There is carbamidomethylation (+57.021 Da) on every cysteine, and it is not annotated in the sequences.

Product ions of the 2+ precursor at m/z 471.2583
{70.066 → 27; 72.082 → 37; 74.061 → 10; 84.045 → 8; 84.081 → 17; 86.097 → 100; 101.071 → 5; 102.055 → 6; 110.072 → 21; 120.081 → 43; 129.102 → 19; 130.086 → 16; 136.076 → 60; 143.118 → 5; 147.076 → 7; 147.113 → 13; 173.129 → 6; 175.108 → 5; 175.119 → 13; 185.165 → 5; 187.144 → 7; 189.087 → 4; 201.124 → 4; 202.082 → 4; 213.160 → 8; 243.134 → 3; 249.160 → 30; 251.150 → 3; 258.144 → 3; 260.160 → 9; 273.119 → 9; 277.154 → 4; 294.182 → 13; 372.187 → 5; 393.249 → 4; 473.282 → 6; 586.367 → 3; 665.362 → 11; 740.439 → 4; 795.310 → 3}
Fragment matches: imm. L/I 86.097; imm. Y 136.076; imm. F 120.081; imm. V 72.082; a2 249.160; y1-H2O 129.102; imm. K-NH3 84.081; y1-NH3 130.086; y2 294.182; y1 147.113; y6 665.362; internal NSA 273.119; internal NSAV 372.187; internal NS 202.082; y3 393.249; b2 277.154; internal SAV 258.144
Interpretation: LYNSAVFK
Estimated confidence: 0.99
PTMs: none; Calculated mass: 940.5018 Da; Matched intensity: 69%; Backbone bonds with an ion: 4 of 7; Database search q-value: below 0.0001; Protein's organism: Dicentrarchus labrax

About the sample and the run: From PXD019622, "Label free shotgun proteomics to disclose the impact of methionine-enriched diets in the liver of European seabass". Sample origin: Dicentrarchus labrax. Experimental condition: material: liver; time: 85 days of feeding. Enzyme: trypsin. Run on Q Exactive.